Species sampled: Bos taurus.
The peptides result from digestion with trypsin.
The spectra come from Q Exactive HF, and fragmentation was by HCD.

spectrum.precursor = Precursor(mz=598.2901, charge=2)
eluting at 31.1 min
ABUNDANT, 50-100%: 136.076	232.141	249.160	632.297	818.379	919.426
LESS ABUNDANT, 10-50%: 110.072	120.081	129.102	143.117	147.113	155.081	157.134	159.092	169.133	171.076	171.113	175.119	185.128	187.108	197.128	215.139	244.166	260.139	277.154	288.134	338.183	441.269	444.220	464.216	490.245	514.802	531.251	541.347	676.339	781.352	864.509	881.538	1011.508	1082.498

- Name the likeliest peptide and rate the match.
  LYTWTSPDGR (0.99)

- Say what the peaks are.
    175.119 y_1 +R
  232.141 y_2 +G
  444.220 y_4 +PD
  531.251 y_5 +S
  632.297 y_6 +T
  818.379 y_7 +W
  919.426 y_8 +T
  1082.498 y_9 +Y
  277.154 b_2 +LY
  249.160 a_2
  260.139 internal-TW-CO
  288.134 internal-TW
  136.076 imm(Y)
  159.092 imm(W)

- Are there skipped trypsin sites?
  It has none.

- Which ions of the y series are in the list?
  y1, y2, y4, y5, y6, y7, y8 and y9.

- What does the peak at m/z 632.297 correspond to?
  It is y_6 at m/z 632.297: the last 6 residues (TSPDGR), charge 1+.